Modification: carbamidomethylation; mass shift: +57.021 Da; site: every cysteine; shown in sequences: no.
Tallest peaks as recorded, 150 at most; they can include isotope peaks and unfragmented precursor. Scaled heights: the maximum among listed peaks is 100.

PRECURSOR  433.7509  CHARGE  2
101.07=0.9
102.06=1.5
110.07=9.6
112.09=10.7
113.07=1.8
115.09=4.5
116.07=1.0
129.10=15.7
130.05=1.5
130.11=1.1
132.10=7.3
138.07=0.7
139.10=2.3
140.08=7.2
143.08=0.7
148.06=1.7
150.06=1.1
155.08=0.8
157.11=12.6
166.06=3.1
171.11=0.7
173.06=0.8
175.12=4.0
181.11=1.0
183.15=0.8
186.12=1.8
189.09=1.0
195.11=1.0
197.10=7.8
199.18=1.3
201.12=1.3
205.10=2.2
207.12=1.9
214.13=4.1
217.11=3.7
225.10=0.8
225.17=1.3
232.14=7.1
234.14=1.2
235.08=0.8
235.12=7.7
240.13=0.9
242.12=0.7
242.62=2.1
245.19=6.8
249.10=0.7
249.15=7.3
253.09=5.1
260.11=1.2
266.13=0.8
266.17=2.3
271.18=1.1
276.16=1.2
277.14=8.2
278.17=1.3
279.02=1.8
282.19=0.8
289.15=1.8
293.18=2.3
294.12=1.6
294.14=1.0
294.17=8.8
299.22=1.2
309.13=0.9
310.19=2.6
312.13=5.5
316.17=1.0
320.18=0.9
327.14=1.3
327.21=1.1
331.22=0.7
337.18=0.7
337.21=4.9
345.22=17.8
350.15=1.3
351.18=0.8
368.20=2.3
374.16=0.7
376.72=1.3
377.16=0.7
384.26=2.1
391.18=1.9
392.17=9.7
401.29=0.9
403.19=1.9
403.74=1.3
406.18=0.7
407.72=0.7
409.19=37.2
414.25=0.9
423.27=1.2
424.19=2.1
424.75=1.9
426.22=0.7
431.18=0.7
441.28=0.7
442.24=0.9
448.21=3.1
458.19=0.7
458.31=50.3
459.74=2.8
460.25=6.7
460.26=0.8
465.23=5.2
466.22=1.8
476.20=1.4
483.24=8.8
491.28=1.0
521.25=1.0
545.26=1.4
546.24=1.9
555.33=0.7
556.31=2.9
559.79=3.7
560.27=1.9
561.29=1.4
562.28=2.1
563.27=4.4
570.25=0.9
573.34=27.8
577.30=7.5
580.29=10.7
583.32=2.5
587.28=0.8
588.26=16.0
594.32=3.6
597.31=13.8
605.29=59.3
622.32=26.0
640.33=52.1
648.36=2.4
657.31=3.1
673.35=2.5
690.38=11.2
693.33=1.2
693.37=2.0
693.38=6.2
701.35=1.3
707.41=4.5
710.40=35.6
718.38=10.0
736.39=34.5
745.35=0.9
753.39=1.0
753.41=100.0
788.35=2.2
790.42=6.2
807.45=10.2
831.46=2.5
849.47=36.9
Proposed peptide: RHDGRLL (99%)
PTMs: none
Monoisotopic mass: 865.4882 Da
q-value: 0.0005
Fragment matches:
110.07,immonium H
112.09,immonium R-NH3
132.10,y1
225.10,b4-NH3^2
245.19,y2
266.17,a2
276.16,b2-H2O
277.14,b2-NH3
294.17,b2
327.21,int(GRL)
368.20,b6^2
384.26,y3-NH3
391.18,b3-H2O
392.17,b3-NH3
401.29,y3
409.19,b3
424.75,prec-H2O^2
441.28,y4-NH3
442.24,int(DGRL)
448.21,b4-H2O
458.31,y4
466.22,b4
555.33,y5-H2O
556.31,y5-NH3
573.34,y5
594.32,a5
605.29,b5-NH3
622.32,b5
693.37,y6-NH3
710.40,y6
718.38,b6-NH3

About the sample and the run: Sample organism: Caenorhabditis elegans. Proteolytic enzyme: chymotrypsin.